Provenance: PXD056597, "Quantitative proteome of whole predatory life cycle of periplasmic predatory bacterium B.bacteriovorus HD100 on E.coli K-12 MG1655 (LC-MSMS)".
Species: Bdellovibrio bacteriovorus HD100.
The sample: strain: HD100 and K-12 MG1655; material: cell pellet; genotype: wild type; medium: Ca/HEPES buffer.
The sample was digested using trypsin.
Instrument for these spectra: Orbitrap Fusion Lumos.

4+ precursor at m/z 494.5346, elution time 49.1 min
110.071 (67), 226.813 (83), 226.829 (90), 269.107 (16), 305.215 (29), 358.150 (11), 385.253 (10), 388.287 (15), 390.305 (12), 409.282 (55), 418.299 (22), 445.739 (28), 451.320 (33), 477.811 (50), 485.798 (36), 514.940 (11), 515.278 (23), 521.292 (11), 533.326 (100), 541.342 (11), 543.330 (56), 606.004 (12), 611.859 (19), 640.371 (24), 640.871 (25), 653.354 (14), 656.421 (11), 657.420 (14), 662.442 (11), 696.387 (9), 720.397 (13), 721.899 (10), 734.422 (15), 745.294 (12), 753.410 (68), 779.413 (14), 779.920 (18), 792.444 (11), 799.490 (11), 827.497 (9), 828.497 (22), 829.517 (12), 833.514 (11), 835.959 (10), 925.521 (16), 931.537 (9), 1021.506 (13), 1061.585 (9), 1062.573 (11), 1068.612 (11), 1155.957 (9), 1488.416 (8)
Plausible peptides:
1. (+304.21)-LDYGHMHPIRK(+304.21) (confidence 99%)
Calculated monoisotopic mass: 1974.1119 Da
Bond coverage: 8 of 10
From protein: ABC-type dipeptide transport system, ATPase component (dppD, Q6MNM5)
Measured neutral mass: 1974.109 Da
Annotation: 451.320 -> y1; 409.282 -> y4(2+); 477.811 -> y5(2+); 543.330 -> y6(2+); 611.859 -> y7(2+); 640.371 -> y8(2+); 721.899 -> y9(2+); 779.413 -> y10(2+); 418.299 -> b1; 533.326 -> b2; 696.387 -> b3; 753.410 -> b4; 445.739 -> b5(2+); 1021.506 -> b6; 390.305 -> a1; 269.107 -> HM internal; 358.150 -> YGH internal; 110.071 -> imm(H); 305.215 -> intact tag; 640.871 -> y8(2+) isotope; 779.920 -> y10(2+) isotope